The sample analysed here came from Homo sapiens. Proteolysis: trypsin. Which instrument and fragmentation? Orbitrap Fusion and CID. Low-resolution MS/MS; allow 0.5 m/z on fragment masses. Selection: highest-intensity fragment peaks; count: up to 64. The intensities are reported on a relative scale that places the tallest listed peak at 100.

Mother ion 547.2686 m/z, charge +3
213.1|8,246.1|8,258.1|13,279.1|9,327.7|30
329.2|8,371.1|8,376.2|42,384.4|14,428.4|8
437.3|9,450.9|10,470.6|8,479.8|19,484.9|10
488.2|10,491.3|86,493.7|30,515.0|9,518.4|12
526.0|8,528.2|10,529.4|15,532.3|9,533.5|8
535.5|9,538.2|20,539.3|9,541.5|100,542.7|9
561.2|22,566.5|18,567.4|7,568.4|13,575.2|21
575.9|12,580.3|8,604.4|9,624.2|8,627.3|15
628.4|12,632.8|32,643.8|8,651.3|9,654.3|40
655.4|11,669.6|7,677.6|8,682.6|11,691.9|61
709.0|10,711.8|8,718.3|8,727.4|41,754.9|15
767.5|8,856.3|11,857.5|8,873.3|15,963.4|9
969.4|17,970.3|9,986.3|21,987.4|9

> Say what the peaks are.
- 376.2: y1+
- 491.3: y2+
- 654.3: y3+
- 327.7: y3++
- 767.5: y4+
- 384.4: y4++
- 627.3: y8++
- 691.9: y9++
- 727.4: y10++
- 258.1: b2+
- 873.3: b7+
- 437.3: b7++
- 986.3: b8+
- 493.7: b8++
- 575.2: b9++
- 632.8: b10++
- 718.3: y10-H2O++
- 541.5: p-H2O+++
- 655.4: y3+ M+1
- 987.4: b8+ M+1

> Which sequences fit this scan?
WAEYHADIYDK(tmt)
How sure: firm

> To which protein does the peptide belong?
14 kDa phosphohistidine phosphatase (PHPT1, Q9NRX4), residues 49 to 59.

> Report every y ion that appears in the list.
y1, y2, y3, y4, y8, y9 and y10.